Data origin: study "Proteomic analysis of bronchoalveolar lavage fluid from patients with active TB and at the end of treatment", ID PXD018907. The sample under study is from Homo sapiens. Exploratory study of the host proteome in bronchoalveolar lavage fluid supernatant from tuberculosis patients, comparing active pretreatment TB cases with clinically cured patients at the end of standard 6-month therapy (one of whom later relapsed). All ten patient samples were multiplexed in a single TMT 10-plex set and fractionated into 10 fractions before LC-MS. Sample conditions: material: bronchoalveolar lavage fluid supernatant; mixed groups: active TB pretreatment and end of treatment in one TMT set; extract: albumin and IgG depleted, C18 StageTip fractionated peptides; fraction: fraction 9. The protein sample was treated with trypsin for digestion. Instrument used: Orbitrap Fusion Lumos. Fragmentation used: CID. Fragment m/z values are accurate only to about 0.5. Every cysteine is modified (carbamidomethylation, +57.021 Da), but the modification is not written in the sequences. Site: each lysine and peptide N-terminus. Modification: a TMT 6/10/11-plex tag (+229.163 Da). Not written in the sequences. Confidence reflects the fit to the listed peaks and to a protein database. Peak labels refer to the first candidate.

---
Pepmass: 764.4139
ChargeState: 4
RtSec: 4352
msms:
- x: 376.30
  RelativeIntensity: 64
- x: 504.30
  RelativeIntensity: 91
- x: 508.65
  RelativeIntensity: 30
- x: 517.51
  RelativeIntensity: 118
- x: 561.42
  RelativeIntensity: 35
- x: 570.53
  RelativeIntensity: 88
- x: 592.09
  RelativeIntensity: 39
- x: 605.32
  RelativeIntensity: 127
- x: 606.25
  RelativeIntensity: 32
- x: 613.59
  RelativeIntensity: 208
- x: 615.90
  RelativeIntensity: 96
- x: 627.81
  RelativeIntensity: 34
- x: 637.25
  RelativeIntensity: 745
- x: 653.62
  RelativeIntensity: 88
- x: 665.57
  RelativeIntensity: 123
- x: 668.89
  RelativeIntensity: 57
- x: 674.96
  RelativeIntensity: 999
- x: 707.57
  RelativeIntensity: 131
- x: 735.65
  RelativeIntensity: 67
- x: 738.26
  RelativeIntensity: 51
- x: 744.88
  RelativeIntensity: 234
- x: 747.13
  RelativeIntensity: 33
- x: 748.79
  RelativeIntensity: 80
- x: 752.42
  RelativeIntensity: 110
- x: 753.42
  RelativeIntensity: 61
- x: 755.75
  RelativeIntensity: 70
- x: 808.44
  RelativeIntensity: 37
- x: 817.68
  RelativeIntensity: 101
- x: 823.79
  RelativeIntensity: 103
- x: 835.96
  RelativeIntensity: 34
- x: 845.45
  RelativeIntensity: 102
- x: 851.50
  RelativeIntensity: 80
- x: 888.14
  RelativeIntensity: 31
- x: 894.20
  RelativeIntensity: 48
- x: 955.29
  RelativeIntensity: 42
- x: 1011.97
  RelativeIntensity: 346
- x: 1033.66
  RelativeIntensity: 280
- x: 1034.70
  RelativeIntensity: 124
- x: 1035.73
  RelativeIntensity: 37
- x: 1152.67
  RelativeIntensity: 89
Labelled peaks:
y1	376.30
y2	504.30
y3	605.32
y4	752.42
y7	1033.66
y7++	517.51
y14++	894.20
y20+++	823.79
b11+++	570.53
b12+++	613.59
b13+++	637.25
b14++	1011.97
b14+++	674.96
b16+++	744.88
b18+++ or y20-H2O+++	817.68
y3 M+1	606.25
y4 M+1	753.42
y7 M+1	1034.70
Suggested sequence: KGETFSCM(ox)VGHEALPLAFTQK
Estimated probability: 98%
PTMs: oxidation on M8 | Precursor mass error: -0.7 ppm | Matched intensity: 74% | Order not shown by the fragments: G2-C7, M8-H11, P15-L16